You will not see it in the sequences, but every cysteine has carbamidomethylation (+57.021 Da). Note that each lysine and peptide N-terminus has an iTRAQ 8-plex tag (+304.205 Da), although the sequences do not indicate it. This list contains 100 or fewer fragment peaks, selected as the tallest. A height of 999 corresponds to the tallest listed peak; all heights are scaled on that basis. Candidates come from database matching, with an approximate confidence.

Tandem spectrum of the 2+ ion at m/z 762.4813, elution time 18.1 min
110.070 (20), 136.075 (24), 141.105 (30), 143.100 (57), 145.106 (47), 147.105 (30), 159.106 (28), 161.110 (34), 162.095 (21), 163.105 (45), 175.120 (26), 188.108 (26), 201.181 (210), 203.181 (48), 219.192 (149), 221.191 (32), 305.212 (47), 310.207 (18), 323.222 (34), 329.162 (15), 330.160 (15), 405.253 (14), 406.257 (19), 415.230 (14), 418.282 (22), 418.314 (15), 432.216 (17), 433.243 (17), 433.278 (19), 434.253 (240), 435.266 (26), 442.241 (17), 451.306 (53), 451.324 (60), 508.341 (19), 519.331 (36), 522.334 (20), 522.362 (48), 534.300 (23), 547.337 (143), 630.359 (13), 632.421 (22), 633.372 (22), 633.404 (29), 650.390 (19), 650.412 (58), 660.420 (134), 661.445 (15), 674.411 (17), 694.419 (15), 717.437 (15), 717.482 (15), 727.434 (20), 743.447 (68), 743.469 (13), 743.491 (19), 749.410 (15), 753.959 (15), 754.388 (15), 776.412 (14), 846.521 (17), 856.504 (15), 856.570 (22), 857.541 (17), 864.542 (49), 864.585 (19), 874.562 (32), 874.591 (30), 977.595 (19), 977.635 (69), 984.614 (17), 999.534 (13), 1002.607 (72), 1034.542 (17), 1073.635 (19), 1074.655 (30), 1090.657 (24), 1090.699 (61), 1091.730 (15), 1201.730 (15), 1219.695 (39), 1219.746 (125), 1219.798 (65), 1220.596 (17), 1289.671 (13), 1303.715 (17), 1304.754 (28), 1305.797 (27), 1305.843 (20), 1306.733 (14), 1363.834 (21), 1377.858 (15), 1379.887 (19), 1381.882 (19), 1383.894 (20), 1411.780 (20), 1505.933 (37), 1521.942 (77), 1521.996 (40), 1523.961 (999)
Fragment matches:
p: 1523.961
b1: 434.253
b2: 547.337
b3: 660.420
b6: 1002.607
y6: 977.635
y7: 1090.699
y1: 451.324
y3: 650.412
y5: 864.542
y2: 522.362
cleaved tag: 305.212
b5: 874.562
a3: 632.421
b7: 1073.635
a1: 406.257
y5-H2O: 846.521
b6-H2O: 984.614
p-NH3²⁺: 753.959
b4-H2O: 743.469
Likeliest peptide: EILTIQAK
Assignment confidence: 99%
Molecular formula: C55[13C]14H122N16[15N]2O19
Calculated monoisotopic mass: 1522.9544 Da
Share of listed intensity explained: 47%
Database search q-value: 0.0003
Observed mass: 1522.948 Da

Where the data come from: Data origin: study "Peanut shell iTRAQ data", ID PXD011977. Source organism: Arachis hypogaea. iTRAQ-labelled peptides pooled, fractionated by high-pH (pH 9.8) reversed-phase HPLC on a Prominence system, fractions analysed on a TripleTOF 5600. Sample conditions: run type: fraction series; material: shell; extract: high-pH reversed-phase peptide fraction; itraq channels: mixed treatment conditions. The digesting enzyme was trypsin. Data were collected on TripleTOF 5600.